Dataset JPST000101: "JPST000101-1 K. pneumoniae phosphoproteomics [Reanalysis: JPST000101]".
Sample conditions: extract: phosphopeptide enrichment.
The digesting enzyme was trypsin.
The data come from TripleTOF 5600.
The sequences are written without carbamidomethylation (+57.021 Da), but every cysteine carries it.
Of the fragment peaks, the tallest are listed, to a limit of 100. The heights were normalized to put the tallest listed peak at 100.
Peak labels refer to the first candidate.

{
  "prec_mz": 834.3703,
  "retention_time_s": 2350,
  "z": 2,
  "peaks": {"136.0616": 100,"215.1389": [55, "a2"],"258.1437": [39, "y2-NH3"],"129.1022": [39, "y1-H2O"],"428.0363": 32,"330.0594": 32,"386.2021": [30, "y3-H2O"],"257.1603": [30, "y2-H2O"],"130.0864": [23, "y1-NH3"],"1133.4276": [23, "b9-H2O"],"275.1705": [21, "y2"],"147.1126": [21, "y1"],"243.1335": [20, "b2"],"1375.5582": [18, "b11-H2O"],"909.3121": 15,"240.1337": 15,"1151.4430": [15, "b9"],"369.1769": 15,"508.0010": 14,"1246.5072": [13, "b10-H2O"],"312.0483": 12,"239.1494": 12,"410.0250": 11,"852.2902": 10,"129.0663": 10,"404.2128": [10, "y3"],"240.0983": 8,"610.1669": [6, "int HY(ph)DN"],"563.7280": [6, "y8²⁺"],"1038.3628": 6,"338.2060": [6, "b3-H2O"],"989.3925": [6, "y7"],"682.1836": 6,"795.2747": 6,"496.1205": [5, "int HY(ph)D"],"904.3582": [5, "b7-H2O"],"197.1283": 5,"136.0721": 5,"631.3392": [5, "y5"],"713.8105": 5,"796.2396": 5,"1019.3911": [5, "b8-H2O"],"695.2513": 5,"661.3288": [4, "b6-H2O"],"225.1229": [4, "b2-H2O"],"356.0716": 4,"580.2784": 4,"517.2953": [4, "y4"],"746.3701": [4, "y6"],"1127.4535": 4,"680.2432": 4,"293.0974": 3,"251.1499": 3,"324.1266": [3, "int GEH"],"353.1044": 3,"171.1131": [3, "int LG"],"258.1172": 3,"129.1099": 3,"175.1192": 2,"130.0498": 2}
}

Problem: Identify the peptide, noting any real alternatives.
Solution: EILGEHY(ph)DNIEQK (prob. 99%)

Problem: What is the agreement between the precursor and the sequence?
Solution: Theoretical m/z = 834.3693, thus error = +1.2 ppm.

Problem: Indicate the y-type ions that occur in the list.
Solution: y1, y2, y3, y4, y5, y6, y7 and y8.